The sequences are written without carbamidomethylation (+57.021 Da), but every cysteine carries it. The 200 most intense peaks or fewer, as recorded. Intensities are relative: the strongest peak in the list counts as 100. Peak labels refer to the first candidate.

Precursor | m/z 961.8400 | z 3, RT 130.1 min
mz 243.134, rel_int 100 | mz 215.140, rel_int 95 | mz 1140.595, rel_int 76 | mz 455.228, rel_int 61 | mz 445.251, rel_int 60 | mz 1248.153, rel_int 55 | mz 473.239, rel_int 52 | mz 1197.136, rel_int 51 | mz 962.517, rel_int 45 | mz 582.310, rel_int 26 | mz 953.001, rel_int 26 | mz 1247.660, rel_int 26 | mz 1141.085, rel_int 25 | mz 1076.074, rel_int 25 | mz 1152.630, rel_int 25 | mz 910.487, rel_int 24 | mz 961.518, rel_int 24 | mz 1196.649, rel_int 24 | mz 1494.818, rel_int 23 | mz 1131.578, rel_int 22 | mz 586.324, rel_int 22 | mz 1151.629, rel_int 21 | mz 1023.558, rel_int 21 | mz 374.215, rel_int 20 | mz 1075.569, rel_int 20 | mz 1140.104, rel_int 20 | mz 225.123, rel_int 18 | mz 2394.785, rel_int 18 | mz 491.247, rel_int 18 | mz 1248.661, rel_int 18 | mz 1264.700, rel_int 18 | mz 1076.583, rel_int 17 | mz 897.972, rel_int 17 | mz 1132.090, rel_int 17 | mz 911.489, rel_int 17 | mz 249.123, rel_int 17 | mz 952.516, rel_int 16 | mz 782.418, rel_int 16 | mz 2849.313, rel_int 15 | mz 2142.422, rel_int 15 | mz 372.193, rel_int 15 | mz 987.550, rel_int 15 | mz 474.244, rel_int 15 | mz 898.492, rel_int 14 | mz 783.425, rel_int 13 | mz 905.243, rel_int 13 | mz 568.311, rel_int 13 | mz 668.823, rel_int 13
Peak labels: {"374.215": "y3", "445.251": "y4", "582.310": "y5", "782.418": "y7", "910.487": "y8", "1023.558": "y9", "1151.629": "y10", "1264.700": "y11", "1075.569": "y19^2+", "1140.104": "y20^2+", "1196.649": "y21^2+", "243.134": "b2", "491.247": "b4", "952.516": "y17-H2O^2+", "953.001": "y17-NH3^2+", "1131.578": "y20-NH3^2+", "225.123": "b2-H2O", "372.193": "b3-H2O", "473.239": "b4-H2O", "586.324": "b5-H2O", "215.140": "a2", "249.123": "FT internal", "474.244": "b4-H2O isotope", "783.425": "y7 isotope", "911.489": "y8 isotope", "1076.074": "y19^2+ isotope", "1076.583": "y19^2+ 2nd isotope", "1132.090": "y20-NH3^2+ isotope", "1140.595": "y20^2+ isotope", "1152.630": "y10 isotope"}
Best candidate: ELFTIEDLQNSVTQLQLQSLHAAQR with an M+1 precursor
Certainty: 70%
Alternatives: ELFTIEDLQNSVTQ[Deamidated]LQLQSLHAAQR, probability 15%
Source protein: DNA excision repair protein ERCC-6-like (ERCC6L, Q2NKX8)
Protein positions: 626-650
Protein's organism: Homo sapiens
Measured neutral mass: 2882.498 Da (M+1 peak)

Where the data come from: Organism of origin: Homo sapiens. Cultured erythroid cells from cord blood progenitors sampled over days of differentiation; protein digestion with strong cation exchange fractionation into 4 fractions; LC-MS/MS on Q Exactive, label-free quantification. Sample details: material: cord blood-derived erythroid cells; fraction: SCX fraction 4; method: Q Exactive, label-free. Digestion protease: trypsin. Fragment ions were generated by HCD.